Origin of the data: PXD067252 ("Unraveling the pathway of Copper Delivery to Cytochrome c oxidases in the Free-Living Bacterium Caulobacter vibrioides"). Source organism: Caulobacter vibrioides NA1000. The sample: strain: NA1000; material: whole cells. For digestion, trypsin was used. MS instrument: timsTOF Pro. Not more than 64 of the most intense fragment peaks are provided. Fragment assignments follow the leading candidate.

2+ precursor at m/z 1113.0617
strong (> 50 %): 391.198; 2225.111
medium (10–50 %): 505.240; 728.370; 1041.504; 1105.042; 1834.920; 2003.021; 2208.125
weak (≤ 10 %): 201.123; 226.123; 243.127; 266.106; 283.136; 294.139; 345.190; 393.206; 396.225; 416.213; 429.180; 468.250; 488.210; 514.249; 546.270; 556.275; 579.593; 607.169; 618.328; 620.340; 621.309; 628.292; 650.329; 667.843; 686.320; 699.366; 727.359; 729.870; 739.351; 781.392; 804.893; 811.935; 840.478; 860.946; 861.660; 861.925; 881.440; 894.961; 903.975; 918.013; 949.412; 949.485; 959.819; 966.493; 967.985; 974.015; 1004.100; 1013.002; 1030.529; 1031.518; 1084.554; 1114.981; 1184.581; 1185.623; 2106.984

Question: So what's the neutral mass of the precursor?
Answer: Result 2224.109 Da; calc: (m/z − 1.00728) × 2.

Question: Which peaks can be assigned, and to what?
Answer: 391.198 (y4), 505.240 (y5 +N), 618.328 (y6 +I), 781.392 (y7 +Y), 1041.504 (y9 +PY), 949.485 (y17²⁺), 514.249 (b5), 628.292 (b6 +N), 727.359 (b7 +V), 860.946 (b15²⁺), 1834.920 (b16 +N), 966.493 (b17²⁺ +P), 2003.021 (b18 +A), 1030.529 (b19²⁺ +G), 488.210 (y5-NH3), 699.366 (a7), 2225.111 (p), 396.225 (int(INPA))

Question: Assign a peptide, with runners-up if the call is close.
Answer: VDLEGNVIDKTPYYINPAGF (0.99)

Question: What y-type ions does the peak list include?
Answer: y4, y5, y6, y7, y9 and y17.

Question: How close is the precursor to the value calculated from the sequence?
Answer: The error is +1.6 ppm relative to the theoretical m/z of 1113.0599.

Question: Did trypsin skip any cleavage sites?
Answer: Cleavage did not occur after K10; the total is 1.

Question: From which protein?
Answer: Putative aldolase class 2 protein CC_1201 (CC_1201, Q9A8Z4), residues 77 to 96.